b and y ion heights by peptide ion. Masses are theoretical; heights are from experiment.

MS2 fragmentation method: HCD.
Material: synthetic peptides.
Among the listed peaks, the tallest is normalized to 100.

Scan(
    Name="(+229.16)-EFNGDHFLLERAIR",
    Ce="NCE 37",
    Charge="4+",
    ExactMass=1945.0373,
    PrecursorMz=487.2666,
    x=np.array([175.119, 258.174, 288.203, 359.213, 379.238, 385.565, 435.780, 442.914, 465.219, 506.281, 509.314, 529.942, 538.754, 577.843, 595.296, 620.324, 635.357, 644.384, 663.867, 677.346, 720.889, 757.468, 792.373, 870.552, 929.431]),
    abundance=np.array([32, 11, 4, 33, 13, 27, 52, 3, 20, 23, 100, 3, 8, 37, 6, 8, 6, 4, 8, 14, 7, 6, 59, 3, 4]),
    ann=["y_1", "y_4++", "y_2", "b_1", "y_6++", "y_9+++", "y_7++", "y_11+++", "b_6++", "b_2", "y_8++", "b_11+++", "b_7++", "y_9++", "b_8++", "b_3", "y_10++", "y_5", "y_11++", "b_4", "y_12++", "y_6", "b_5", "y_7", "b_6"]
)

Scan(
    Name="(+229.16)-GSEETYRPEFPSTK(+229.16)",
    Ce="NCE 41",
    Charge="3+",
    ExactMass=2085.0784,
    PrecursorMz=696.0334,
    x=np.array([287.192, 374.224, 376.276, 477.323, 503.266, 526.764, 564.355, 632.309, 639.812, 661.408, 713.346, 727.896, 733.357, 792.417, 808.477, 896.420, 1034.572]),
    abundance=np.array([8, 5, 49, 23, 38, 27, 26, 66, 26, 100, 5, 14, 53, 6, 26, 25, 32]),
    ann=["b_1", "b_2", "y_1", "y_2", "b_3", "b_7++", "y_3", "b_4", "b_9++", "y_4", "b_10++", "y_10++", "b_5", "y_11++", "y_5", "b_6", "y_7"]
)

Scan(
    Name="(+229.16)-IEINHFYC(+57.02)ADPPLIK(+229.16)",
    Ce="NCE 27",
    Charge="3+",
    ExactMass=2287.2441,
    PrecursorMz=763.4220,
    x=np.array([343.254, 350.252, 376.276, 398.778, 418.745, 472.297, 489.360, 492.279, 573.811, 585.381, 602.444, 653.826, 689.345, 699.424, 699.497, 746.858, 795.385, 796.549, 836.483, 911.576, 982.613, 983.551, 1142.644, 1146.615, 1305.707, 1492.709]),
    abundance=np.array([1, 5, 10, 71, 29, 2, 6, 28, 22, 2, 4, 16, 10, 4, 15, 100, 5, 79, 9, 7, 4, 5, 3, 1, 2, 6]),
    ann=["b_1", "y_4++", "y_1", "y_5++", "b_5++", "b_2", "y_2", "b_6++", "b_7++", "b_3", "y_3", "b_8++", "b_9++", "b_4", "y_4", "b_10++", "b_11++", "y_5", "b_5", "y_6", "y_7", "b_6", "y_8", "b_7", "y_9", "b_10"]
)

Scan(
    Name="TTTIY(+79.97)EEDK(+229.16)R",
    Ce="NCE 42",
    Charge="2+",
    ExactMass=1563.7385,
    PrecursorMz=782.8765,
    x=np.array([175.119, 203.103, 304.150, 417.234, 453.248, 532.377, 574.763, 631.305, 647.404, 681.829, 732.353, 776.446, 905.489, 1148.519, 1261.603, 1362.650]),
    abundance=np.array([67, 25, 12, 5, 7, 100, 5, 9, 12, 14, 9, 7, 12, 11, 4, 5]),
    ann=["y_1", "b_2", "b_3", "b_4", "y_5++", "y_2", "y_6++", "y_7++", "y_3", "y_8++", "y_9++", "y_4", "y_5", "y_6", "y_7", "y_8"]
)

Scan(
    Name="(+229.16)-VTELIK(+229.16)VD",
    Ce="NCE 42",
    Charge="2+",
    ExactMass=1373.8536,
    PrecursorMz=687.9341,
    x=np.array([329.239, 430.286, 559.329, 571.881, 590.371, 621.415, 672.413, 703.455, 785.497, 816.539, 945.582, 1046.630]),
    abundance=np.array([70, 28, 100, 47, 49, 10, 90, 21, 40, 15, 6, 17]),
    ann=["b_1", "b_2", "b_3", "b_6++", "y_3", "b_7++", "b_4", "y_4", "b_5", "y_5", "y_6", "y_7"]
)

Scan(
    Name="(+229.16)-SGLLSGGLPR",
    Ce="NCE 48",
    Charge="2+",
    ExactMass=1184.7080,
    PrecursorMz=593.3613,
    x=np.array([175.119, 272.172, 317.202, 374.224, 385.256, 442.277, 487.308, 499.299, 586.331, 600.392, 687.424, 699.415, 744.445, 801.467, 812.499, 869.520, 914.551]),
    abundance=np.array([57, 52, 31, 57, 5, 6, 100, 11, 12, 35, 15, 6, 25, 38, 2, 5, 2]),
    ann=["y_1", "y_2", "b_1", "b_2", "y_3", "y_4", "b_3", "y_5", "y_6", "b_4", "b_5", "y_7", "b_6", "b_7", "y_8", "y_9", "b_8"]
)

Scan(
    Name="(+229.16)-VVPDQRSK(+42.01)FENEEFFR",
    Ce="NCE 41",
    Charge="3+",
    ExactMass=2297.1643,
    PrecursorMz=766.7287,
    x=np.array([175.119, 322.187, 329.239, 428.307, 469.256, 591.346, 598.298, 640.387, 727.341, 729.401, 768.445, 786.423, 829.900, 841.384, 850.944, 970.427, 1011.578, 1117.495, 1287.600, 1374.632]),
    abundance=np.array([52, 7, 100, 74, 23, 5, 16, 52, 6, 5, 4, 7, 24, 16, 9, 9, 5, 13, 6, 10]),
    ann=["y_1", "y_2", "b_1", "b_2", "y_3", "b_8++", "y_4", "b_4", "y_5", "b_10++", "b_5", "b_11++", "y_12++", "y_6", "b_12++", "y_7", "b_7", "y_8", "y_9", "y_10"]
)

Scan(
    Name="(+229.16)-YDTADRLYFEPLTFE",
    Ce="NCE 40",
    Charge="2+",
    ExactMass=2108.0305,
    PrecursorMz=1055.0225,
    x=np.array([148.060, 295.129, 393.234, 396.177, 508.260, 509.261, 532.782, 606.313, 609.308, 614.314, 680.345, 687.848, 735.356, 752.370, 795.372, 800.896, 801.396, 857.438, 907.962, 951.473, 1064.557, 1227.621, 1314.673, 1374.689, 1503.732, 1601.785]),
    abundance=np.array([19, 48, 35, 8, 100, 14, 6, 14, 23, 21, 28, 21, 2, 54, 56, 45, 27, 12, 2, 6, 2, 3, 13, 2, 5, 4]),
    ann=["y_1", "y_2", "b_1", "y_3", "b_2", "y_4", "b_7++", "y_5", "b_3", "b_8++", "b_4", "b_9++", "y_6", "b_10++", "b_5", "b_11++", "y_13++", "b_12++", "b_13++", "b_6", "b_7", "b_8", "y_10", "b_9", "b_10", "y_13"]
)

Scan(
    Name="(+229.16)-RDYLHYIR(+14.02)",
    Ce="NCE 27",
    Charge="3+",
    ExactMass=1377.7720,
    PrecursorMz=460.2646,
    x=np.array([189.135, 193.639, 251.153, 301.674, 302.219, 332.684, 389.226, 439.748, 457.756, 465.282, 501.298, 539.288, 595.830, 602.341, 715.425, 777.446, 878.488]),
    abundance=np.array([72, 7, 100, 45, 13, 14, 22, 16, 100, 71, 8, 80, 54, 42, 9, 7, 22]),
    ann=["y_1", "b_1++", "b_2++", "y_4++", "y_2", "b_3++", "b_4++", "y_6++", "b_5++", "y_3", "b_2", "b_6++", "b_7++", "y_4", "y_5", "b_4", "y_6"]
)

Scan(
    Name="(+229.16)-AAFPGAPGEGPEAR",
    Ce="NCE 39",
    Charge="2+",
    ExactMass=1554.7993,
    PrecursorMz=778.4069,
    x=np.array([175.119, 246.156, 301.207, 372.244, 406.698, 472.251, 519.313, 529.273, 616.366, 658.315, 673.387, 715.337, 744.424, 812.390, 883.427, 898.498, 940.448, 1027.541, 1037.501, 1084.562, 1184.569, 1255.607, 1310.658]),
    abundance=np.array([21, 43, 54, 100, 2, 6, 70, 49, 2, 2, 15, 2, 28, 23, 4, 2, 8, 6, 60, 3, 12, 13, 2]),
    ann=["y_1", "y_2", "b_1", "b_2", "y_8++", "y_4", "b_3", "y_5", "b_4", "y_6", "b_5", "y_7", "b_6", "y_8", "y_9", "b_8", "y_10", "b_9", "y_11", "b_10", "y_12", "y_13", "b_12"]
)

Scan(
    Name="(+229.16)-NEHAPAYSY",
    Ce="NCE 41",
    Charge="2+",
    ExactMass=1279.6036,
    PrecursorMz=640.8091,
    x=np.array([182.081, 269.113, 341.180, 344.213, 389.706, 425.224, 473.256, 600.266, 610.315, 681.352, 778.405, 849.442]),
    abundance=np.array([15, 13, 63, 20, 18, 12, 100, 1, 88, 56, 3, 3]),
    ann=["y_1", "y_2", "b_4++", "b_1", "b_5++", "b_6++", "b_2", "y_5", "b_3", "b_4", "b_5", "b_6"]
)

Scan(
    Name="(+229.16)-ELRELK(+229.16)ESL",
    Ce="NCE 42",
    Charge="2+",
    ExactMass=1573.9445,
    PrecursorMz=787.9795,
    x=np.array([132.102, 219.134, 359.213, 552.335, 608.877, 614.395, 628.398, 678.916, 705.434, 722.432, 757.441, 818.518, 870.525, 947.561, 1216.746]),
    abundance=np.array([6, 11, 100, 41, 65, 12, 28, 36, 32, 15, 21, 22, 21, 29, 16]),
    ann=["y_1", "y_2", "b_1", "y_7++", "y_8++", "b_6++", "b_3", "b_7++", "y_4", "b_8++", "b_4", "y_5", "b_5", "y_6", "y_8"]
)

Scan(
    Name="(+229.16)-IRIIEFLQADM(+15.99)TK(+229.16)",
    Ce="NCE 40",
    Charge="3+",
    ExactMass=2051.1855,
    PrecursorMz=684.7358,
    x=np.array([250.181, 306.723, 343.254, 363.265, 376.276, 427.787, 477.323, 499.355, 501.321, 557.863, 621.892, 624.359, 657.411, 714.924, 725.523, 739.386, 810.423, 854.566, 1001.635, 1114.719, 1242.777, 1313.814, 1428.841]),
    abundance=np.array([17, 5, 9, 6, 100, 91, 59, 8, 76, 59, 72, 12, 25, 41, 8, 11, 11, 62, 53, 36, 12, 4, 10]),
    ann=["b_2++", "b_3++", "b_1", "b_4++", "y_1", "b_5++", "y_2", "b_2", "b_6++", "b_7++", "b_8++", "y_3", "b_9++", "b_10++", "b_4", "y_4", "y_5", "b_5", "b_6", "b_7", "b_8", "b_9", "b_10"]
)

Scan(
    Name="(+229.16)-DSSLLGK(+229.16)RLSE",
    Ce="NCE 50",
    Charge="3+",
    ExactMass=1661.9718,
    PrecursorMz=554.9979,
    x=np.array([148.060, 235.092, 345.197, 432.229, 459.782, 504.278, 516.324, 519.261, 572.866, 580.358, 616.382, 632.345, 658.409, 659.898, 745.429, 802.451, 918.557, 1031.641]),
    abundance=np.array([13, 11, 40, 35, 2, 7, 3, 100, 2, 9, 2, 47, 2, 9, 17, 8, 3, 3]),
    ann=["y_1", "y_2", "b_1", "b_2", "y_6++", "y_4", "y_7++", "b_3", "y_8++", "b_7++", "y_9++", "b_4", "b_8++", "y_10++", "b_5", "b_6", "y_6", "y_7"]
)